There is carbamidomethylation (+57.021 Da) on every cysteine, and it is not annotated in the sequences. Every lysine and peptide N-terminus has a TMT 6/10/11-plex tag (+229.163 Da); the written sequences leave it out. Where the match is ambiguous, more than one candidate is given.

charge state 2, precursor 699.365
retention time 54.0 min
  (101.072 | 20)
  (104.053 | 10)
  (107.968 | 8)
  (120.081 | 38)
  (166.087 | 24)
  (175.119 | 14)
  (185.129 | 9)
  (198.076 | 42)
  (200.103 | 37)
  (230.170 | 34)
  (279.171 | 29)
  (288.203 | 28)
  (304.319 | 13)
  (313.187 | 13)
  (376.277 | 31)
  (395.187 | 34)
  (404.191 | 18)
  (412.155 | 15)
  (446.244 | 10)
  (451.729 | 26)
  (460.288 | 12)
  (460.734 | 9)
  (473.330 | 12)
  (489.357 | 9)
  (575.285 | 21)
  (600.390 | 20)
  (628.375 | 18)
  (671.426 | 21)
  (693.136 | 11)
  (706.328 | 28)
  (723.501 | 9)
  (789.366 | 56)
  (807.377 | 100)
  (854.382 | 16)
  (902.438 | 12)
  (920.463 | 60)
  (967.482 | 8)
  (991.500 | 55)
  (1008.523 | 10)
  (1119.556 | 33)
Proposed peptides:
- SEEMTLAQLF (confidence 99%)
Modifications: only the fixed ones | Elemental formula: C59[13C]4H101N12[15N]O20S | Theoretical neutral mass: 1396.7111 Da | Share of listed intensity explained: 59% | Bonds covered: 8 of 9 | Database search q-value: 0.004 | Species: Rattus norvegicus | Peptide ends: one end was not made by the enzyme | Residues whose order the peaks leave open: S1-E2
Labelled peaks:
  (101.072 | 20) "imm. Q"
  (104.053 | 10) "imm. M"
  (107.968 | 8) "none"
  (120.081 | 38) "imm. F"
  (166.087 | 24) "y1"
  (175.119 | 14) "none"
  (185.129 | 9) "int LA"
  (198.076 | 42) "none"
  (200.103 | 37) "int AQ"
  (230.170 | 34) "intact tag"
  (279.171 | 29) "y2"
  (288.203 | 28) "none"
  (304.319 | 13) "none"
  (313.187 | 13) "int LAQ"
  (376.277 | 31) "none"
  (395.187 | 34) "none"
  (404.191 | 18) "none"
  (412.155 | 15) "none"
  (446.244 | 10) "b2"
  (451.729 | 26) "none"
  (460.288 | 12) "none"
  (460.734 | 9) "none"
  (473.330 | 12) "none"
  (489.357 | 9) "none"
  (575.285 | 21) "b3"
  (600.390 | 20) "none"
  (628.375 | 18) "none"
  (671.426 | 21) "none"
  (693.136 | 11) "none"
  (706.328 | 28) "b4"
  (723.501 | 9) "none"
  (789.366 | 56) "b5-18"
  (807.377 | 100) "b5"
  (854.382 | 16) "none"
  (902.438 | 12) "none"
  (920.463 | 60) "b6"
  (967.482 | 8) "none"
  (991.500 | 55) "b7"
  (1008.523 | 10) "none"
  (1119.556 | 33) "b8"

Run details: Organism of origin: Rattus norvegicus. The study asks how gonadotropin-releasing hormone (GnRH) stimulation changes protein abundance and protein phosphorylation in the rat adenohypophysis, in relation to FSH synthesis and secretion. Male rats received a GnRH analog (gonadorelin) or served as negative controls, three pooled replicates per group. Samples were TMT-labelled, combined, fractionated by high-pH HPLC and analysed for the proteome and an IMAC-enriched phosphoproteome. Experimental condition: material: adenohypophysis; multiplexed conditions: negative control and GnRH (gonadorelin) treated. Digestion enzyme: trypsin. Instrument: Q Exactive HF, HCD.